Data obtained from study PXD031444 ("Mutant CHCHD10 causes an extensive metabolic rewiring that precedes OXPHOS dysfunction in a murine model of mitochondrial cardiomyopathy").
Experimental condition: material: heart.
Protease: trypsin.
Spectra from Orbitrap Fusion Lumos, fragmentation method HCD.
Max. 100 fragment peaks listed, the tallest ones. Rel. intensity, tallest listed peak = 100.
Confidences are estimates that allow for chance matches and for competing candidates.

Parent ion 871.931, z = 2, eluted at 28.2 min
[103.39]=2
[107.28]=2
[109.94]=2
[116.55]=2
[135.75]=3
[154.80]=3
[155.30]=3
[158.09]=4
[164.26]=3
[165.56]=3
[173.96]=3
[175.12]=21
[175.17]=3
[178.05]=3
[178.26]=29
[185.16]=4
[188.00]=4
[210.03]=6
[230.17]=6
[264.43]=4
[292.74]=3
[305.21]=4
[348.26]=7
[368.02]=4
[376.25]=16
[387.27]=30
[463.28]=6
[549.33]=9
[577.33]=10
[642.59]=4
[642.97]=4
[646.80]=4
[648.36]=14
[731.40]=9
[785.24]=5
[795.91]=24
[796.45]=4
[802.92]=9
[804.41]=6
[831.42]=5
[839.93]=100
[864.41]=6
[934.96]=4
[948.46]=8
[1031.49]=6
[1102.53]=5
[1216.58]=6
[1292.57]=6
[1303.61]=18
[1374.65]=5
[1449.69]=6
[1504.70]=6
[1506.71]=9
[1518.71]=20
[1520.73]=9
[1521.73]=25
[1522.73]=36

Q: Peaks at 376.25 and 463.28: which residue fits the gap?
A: The difference is 87.03, which corresponds to serine (S), residue mass 87.03.

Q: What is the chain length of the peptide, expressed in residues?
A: 13 residues long.

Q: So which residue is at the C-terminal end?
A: Arginine (R)

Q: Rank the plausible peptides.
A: (tmtpro)-ASNAM(ox)MSNNDLVR
Assignment confidence: 95%
Competing matches: -

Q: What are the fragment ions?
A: 839.93 prec-CH4SO²⁺, 387.27 y3, 175.12 y1, 1303.61 y12-CH4SO, 376.25 b1, 648.36 b4, 577.33 b3, 731.40 b5-CH4SO, 549.33 a3, 948.46 y8, 348.26 a1, 1216.58 y11-CH4SO, 463.28 b2, 1031.49 y9-CH4SO, 1102.53 y10-CH4SO, 305.21 intact tag, 158.09 y1-NH3

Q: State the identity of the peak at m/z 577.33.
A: That peak, m/z 577.33, is b3: the first 3 residues (ASN), charge 1+.